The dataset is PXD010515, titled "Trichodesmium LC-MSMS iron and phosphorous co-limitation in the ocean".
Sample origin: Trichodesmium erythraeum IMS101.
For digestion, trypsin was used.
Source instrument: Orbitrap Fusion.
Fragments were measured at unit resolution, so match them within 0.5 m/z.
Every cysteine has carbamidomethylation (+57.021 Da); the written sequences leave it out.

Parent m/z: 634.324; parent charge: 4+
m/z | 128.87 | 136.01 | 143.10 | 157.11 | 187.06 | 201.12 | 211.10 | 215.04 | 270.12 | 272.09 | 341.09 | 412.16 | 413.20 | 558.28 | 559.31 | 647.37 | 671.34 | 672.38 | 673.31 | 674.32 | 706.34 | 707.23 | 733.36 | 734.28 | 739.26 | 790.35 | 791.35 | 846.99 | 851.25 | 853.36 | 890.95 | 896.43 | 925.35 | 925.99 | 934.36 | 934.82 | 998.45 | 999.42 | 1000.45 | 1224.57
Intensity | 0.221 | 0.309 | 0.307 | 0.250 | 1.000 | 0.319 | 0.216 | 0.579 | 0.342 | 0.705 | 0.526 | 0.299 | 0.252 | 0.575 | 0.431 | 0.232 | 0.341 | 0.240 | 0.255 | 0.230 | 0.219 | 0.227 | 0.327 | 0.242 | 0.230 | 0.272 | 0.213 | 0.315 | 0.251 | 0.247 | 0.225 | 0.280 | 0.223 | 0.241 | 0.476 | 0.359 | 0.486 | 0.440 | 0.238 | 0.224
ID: DVGIVAISSNNIESHPDDAPDKLK
Probability correct: 90%
Next best: none close
Elemental formula: C108H176N30O40 | Monoisotopic mass: 2533.2660 Da | Intensity explained: 35% | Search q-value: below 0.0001 | Protein match: Redoxin (Tery_3842, Q10XZ0) | Position in protein: 70-93 | Precursor neutral mass: 2533.267 Da
Assignments: 671.34 y6+ | 998.45 y9+ | 733.36 y13++ | 790.35 y14++ | 846.99 y15++ | 934.36 y17++ | 215.04 b2+ | 272.09 b3+ | 187.06 a2+ | 925.35 y17-NH3++ or y17-H2O++